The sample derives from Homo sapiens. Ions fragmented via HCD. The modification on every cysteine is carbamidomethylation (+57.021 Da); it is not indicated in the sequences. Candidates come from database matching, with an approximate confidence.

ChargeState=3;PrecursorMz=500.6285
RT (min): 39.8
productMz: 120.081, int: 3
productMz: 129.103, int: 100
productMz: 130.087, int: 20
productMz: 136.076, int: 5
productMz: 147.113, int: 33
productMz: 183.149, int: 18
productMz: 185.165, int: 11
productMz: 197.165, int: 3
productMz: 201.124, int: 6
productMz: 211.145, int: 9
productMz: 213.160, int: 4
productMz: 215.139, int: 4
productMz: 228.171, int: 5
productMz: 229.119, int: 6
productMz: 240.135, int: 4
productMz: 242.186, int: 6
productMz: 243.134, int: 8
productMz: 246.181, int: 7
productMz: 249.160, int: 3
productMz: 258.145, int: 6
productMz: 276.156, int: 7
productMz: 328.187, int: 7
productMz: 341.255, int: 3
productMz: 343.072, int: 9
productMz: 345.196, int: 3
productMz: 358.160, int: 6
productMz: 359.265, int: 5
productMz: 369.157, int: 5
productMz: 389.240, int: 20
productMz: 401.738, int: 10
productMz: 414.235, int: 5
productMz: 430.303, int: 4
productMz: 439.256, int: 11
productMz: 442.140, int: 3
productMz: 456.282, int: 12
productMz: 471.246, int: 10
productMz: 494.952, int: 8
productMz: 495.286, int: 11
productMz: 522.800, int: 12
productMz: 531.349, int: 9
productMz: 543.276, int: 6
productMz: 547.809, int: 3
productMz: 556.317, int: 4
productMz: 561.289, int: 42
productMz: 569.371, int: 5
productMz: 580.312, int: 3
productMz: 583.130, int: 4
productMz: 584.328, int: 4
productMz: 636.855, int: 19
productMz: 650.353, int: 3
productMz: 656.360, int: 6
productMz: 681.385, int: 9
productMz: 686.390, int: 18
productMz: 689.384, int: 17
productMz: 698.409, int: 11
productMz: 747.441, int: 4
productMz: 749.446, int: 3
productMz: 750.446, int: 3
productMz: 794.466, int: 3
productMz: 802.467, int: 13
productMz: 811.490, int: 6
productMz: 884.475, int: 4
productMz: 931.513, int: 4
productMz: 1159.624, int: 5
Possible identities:
1) KVLDLELKGDIEK [secure]
Modified residues: none; Chemical formula: C67H118N16O22; Error: +2.0 ppm; Share of listed intensity explained: 83%; Cleavages seen: 11 of 12; From protein: Annexin A1 (ANXA1, P04083); Organism: Homo sapiens; Observed mass: 1498.864 Da
Assignments:
y1: 147.113
y2: 276.156
y3: 389.240
y5: 561.289
y6: 689.384
y6 2+: 345.196
y7: 802.467
y7 2+: 401.738
y8: 931.513
y9 2+: 522.800
y10: 1159.624
y10 2+: 580.312
y11 2+: 636.855
y12 2+: 686.390
b2: 228.171
b3: 341.255
b4: 456.282
b5: 569.371
b6: 698.409
b7: 811.490
b10 2+: 556.317
y1-H2O: 129.103
y1-NH3: 130.087
y2-H2O: 258.145
y5-H2O: 543.276
b2-NH3: 211.145
b4-NH3: 439.256
b6-NH3: 681.385
b7-NH3: 794.466
b10-NH3 2+: 547.809
precursor-NH3 3+: 494.952
internal-VL-CO: 185.165
internal-LD-CO: 201.124
internal-VL: 213.160
internal-LE-CO: 215.139
internal-LD: 229.119
internal-LK: 242.186
internal-LE: 243.134
internal-VLD: 328.187
internal-DLE: 358.160
internal-LKGD: 414.235
internal-LDLE: 471.246
precursor-NH3 3+ isotope: 495.286